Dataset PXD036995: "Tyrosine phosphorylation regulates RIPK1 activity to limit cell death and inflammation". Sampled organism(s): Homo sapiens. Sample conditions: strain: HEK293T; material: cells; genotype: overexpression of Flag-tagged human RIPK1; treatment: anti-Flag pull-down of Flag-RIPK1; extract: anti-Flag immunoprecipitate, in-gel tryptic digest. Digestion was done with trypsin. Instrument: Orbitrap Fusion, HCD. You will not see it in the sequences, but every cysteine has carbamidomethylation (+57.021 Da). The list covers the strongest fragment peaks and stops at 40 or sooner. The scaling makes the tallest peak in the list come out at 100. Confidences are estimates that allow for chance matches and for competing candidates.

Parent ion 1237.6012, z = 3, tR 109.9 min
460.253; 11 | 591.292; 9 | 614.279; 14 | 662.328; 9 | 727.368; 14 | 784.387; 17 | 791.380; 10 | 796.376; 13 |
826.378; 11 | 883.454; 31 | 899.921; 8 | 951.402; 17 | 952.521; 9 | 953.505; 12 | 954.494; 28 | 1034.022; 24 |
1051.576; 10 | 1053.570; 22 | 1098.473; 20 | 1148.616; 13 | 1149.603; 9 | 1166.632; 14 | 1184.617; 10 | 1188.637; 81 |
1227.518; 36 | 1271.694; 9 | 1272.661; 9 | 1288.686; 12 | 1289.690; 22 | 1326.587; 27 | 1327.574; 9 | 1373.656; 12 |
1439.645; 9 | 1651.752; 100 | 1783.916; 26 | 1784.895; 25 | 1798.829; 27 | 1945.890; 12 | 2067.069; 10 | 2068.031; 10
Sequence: DVAQEALGVAVIGIDEGQFFPDIVEFCEAMANAGK
Assignment confidence: 99%
Modified residues: only the fixed ones; Chemical formula: C164H252N40O54S2; Calculated mass: 3709.7644 Da; Matched intensity: 60%; Bonds covered: 18 of 34; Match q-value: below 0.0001; Species: Homo sapiens; Observed mass: 3709.782 Da
Peak labels:
460.253,y5
591.292,y6
614.279,b6
662.328,y7
727.368,b7
784.387,b8
791.380,y8
826.378,y15^2
883.454,b9
899.921,y16^2
951.402,y9
954.494,b10
1053.570,b11
1098.473,y10
1148.616,b12-H2O
1149.603,b12-NH3
1166.632,b12
1227.518,y11
1326.587,y12
1651.752,y15
1798.829,y16
1945.890,y17